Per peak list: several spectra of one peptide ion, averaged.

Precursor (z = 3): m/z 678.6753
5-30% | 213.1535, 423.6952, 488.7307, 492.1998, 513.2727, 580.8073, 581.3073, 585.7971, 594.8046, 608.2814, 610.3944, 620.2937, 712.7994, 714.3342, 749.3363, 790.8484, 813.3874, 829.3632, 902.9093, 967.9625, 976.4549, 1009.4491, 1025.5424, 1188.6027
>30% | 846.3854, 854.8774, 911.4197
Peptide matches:
* VIIQRPGC[Carbamidomethyl]TYPEKPDFN (0.99)
Order not shown by the fragments: P6-T9, P14-N17
Fragment assignments: 911.4197 = y15^2; 846.3854 = y7; 854.8774 = y14^2; 967.9625 = y16^2; 492.1998 = y4; 1025.5424 = b9; 423.6952 = y7^2; 790.8484 = y13^2; 513.2727 = b9^2; 594.8046 = b10^2; 610.3944 = b5; 902.9093 = y15-17^2; 749.3363 = y6; 714.3342 = internal PEKPDF; 213.1535 = b2; 712.7994 = y12^2; 1009.4491 = y8; 829.3632 = y7-17; 1188.6027 = b10; 620.2937 = y5; 585.7971 = b10-18^2

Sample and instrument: The specimen is from Zea mays. Fragmentation = CID.